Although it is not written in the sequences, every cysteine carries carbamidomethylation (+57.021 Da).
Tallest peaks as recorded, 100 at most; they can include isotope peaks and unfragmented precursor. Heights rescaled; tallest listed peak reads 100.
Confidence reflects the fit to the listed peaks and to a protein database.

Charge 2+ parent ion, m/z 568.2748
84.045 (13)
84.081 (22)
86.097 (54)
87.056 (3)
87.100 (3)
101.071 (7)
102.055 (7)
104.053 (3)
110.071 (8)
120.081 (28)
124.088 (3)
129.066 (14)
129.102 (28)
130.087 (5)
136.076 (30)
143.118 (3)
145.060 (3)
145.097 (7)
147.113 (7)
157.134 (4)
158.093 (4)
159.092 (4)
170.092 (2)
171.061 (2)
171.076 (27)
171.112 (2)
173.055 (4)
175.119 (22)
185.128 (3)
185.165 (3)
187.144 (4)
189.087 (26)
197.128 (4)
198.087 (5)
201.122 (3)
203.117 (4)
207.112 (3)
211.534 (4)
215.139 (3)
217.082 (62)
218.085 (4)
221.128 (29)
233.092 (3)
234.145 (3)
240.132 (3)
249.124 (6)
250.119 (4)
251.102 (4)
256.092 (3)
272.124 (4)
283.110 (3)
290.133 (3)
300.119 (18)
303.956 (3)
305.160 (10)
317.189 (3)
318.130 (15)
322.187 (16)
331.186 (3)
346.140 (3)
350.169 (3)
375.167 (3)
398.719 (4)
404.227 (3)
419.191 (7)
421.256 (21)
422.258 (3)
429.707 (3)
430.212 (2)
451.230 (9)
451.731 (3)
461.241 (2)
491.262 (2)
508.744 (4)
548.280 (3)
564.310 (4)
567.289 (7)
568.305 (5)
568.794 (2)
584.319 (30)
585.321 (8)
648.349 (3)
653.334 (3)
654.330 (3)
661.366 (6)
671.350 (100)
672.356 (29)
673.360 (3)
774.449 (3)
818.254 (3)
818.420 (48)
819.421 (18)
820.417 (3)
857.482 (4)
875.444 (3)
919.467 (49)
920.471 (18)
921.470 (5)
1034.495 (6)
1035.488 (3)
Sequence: TDTFSYVFR
Probability correct: 99%
Close rivals: n/a
Modified residues: none; Formula: C53H74N12O16; Mass error: +0.4 ppm; Bond coverage: 8 of 8; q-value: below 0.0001; Residues the ladder does not order: none
Peak labels: 120.081 is imm. F | 136.076 is imm. Y | 158.093 is y1-NH3 | 175.119 is y1 | 189.087 is a2 | 217.082 is b2 | 218.085 is b2 M+1 | 221.128 is int TF-CO | 233.092 is int SY-H2O | 249.124 is int TF | 251.102 is int SY | 290.133 is a3 | 300.119 is b3-H2O | 305.160 is y2-NH3 | 318.130 is b3 | 322.187 is y2 | 350.169 is int SYV | 404.227 is y3-NH3 | 421.256 is y3 | 422.258 is y3 M+1 | 451.230 is y7-H2O^2 | 451.731 is y7-H2O^2 M+1 | 508.744 is y8-H2O^2 | 584.319 is y4 | 585.321 is y4 M+1 | 653.334 is y5-H2O | 654.330 is y5-NH3 | 671.350 is y5 | 672.356 is y5 M+1 | 673.360 is y5 M+2 | 818.420 is y6 | 819.421 is y6 M+1 | 820.417 is y6 M+2 | 919.467 is y7 | 920.471 is y7 M+1 | 921.470 is y7 M+2 | 1034.495 is y8

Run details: Organism: Mus musculus. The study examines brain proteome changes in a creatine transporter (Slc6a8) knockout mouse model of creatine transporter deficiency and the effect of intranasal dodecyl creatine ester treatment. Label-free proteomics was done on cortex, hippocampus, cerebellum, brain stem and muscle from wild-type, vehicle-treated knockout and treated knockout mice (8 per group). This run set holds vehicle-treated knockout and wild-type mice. Protein cleavage by trypsin. These are HCD spectra acquired on Q Exactive HF.